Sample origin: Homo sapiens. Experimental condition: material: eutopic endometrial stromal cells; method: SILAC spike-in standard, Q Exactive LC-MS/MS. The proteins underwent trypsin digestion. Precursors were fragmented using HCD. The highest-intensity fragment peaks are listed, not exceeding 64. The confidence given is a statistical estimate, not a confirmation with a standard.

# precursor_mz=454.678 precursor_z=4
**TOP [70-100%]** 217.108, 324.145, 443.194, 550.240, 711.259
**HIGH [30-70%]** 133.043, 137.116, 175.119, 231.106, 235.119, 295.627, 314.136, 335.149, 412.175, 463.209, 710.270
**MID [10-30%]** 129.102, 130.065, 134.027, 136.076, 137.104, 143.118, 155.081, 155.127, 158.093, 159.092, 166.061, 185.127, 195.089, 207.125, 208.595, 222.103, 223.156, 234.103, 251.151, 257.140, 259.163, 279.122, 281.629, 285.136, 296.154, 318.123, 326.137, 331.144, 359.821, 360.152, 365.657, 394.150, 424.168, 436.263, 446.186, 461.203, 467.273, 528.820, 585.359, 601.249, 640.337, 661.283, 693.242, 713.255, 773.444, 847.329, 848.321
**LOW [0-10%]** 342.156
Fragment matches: 133.04 is imm. C(cam), 158.09 is y1-NH3+, 159.09 is imm. W, 175.12 is y1+, 222.10 is b3-H2O++, 231.11 is b3++, 257.14 is internal FH-CO, 285.14 is internal FH, 295.63 is b4++, 318.12 is y2-NH3+, 324.15 is b2+, 331.14 is b5++, 335.15 is y2+, 424.17 is y6++, 443.19 is b3-H2O+, 446.19 is y3-NH3+, 461.20 is b3+, 463.21 is y3+, 550.24 is y4+, 661.28 is b5+, 693.24 is y5-NH3+, 710.27 is y5+, 847.33 is y6+
First choice: HWHEAC(+57.02)FHC(+57.02)SQC(+57.02)R via the M+1 peak - 0.90
Elemental formula: C75H103N27O21S3
Explained intensity: 46%
Backbone bonds with an ion: 10 of 12
Protein match: Four and a half LIM domains protein 2 (FHL2, Q14192)
Residues: 60-72
Species: Homo sapiens